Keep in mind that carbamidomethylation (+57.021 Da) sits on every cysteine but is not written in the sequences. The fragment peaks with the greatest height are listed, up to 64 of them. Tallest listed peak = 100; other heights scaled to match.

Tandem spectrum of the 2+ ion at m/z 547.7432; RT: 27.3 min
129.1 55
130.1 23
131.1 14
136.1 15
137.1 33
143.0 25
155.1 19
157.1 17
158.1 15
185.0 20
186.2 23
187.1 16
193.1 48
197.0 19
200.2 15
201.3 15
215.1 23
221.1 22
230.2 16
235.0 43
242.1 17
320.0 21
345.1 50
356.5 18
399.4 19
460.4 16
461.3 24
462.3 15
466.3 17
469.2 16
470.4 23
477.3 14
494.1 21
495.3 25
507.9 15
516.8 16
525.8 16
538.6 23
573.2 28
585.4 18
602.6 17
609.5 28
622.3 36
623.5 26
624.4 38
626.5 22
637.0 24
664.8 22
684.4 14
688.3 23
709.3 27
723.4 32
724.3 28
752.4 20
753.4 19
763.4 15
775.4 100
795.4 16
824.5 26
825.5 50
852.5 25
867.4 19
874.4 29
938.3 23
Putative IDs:
* GYVSDIDCR[+10.0083]	high, 99%
Theoretical neutral mass: 1093.4738 Da; Source protein: Glutamate--cysteine ligase catalytic subunit (GCLC, P48506); Residues: 288-296; Taxon: Homo sapiens; Stretches of unproven order: G1-Y2, I6-D7
Ions assigned: Imm-Y = 136.1 | y1 = 185.0 | a2 = 193.1 | b2 = 221.1 | b3 = 320.0 | y2 = 345.1 | y4 = 573.2 | y5 = 688.3 | y6 = 775.4 | y7 = 874.4

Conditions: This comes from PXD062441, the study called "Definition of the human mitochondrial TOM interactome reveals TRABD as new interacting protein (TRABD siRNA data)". Taxon: Homo sapiens. Sample conditions: strain: HEK293 Flp-In T-REx; material: whole cell lysate; medium: SILAC DMEM high glucose with 10% dialyzed FBS; time: 72 h after siRNA transfection; silac mix: TRABD siRNA versus non-targeting siRNA. Enzyme: trypsin. The peptide ions were fragmented by HCD; the mass spectrometer was Orbitrap Ascend. Fragment tolerance: 0.5 m/z.